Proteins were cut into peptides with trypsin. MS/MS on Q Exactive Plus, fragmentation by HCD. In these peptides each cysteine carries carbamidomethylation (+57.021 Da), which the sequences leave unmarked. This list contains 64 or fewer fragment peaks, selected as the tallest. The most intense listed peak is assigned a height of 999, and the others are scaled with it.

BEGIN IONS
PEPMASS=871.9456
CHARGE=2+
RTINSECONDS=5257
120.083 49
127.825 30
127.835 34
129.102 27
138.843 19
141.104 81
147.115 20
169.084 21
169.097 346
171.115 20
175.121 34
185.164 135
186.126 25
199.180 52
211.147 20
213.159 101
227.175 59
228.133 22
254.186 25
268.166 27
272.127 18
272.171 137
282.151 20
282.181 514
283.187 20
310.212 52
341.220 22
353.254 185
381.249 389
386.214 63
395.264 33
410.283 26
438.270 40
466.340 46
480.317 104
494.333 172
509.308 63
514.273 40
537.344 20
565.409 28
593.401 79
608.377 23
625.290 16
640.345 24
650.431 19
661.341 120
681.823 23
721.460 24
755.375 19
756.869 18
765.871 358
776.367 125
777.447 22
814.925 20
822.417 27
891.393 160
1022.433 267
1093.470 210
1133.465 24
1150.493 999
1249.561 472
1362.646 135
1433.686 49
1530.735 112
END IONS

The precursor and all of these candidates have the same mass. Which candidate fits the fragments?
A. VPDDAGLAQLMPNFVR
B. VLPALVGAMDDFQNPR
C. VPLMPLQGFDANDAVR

B = VLPALVGAMDDFQNPR. Matches among the b and y ions: 2 for A, 24 for B and 4 for C.

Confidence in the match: very high, 99%
Peak identities:
mz,ion
175.121,y1
272.171,y2
386.214,y3
514.273,y4
661.341,y5
776.367,y6
891.393,y7
1022.433,y8
1093.470,y9
1150.493,y10
1249.561,y11
625.290,y11++
1362.646,y12
681.823,y12++
1433.686,y13
1530.735,y14
765.871,y14++
822.417,y15++
213.159,b2
310.212,b3
381.249,b4
494.333,b5
593.401,b6
721.460,b8
1133.465,y10-NH3
756.869,y14-H2O++
185.164,a2
353.254,a4
466.340,a5
565.409,a6
169.097,int(PA)
228.133,int(VGA)
282.181,int(LPA)
341.220,int(ALVG)
395.264,int(LPAL)
438.270,int(PALVG)
509.308,int(PALVGA)
120.083,imm(F)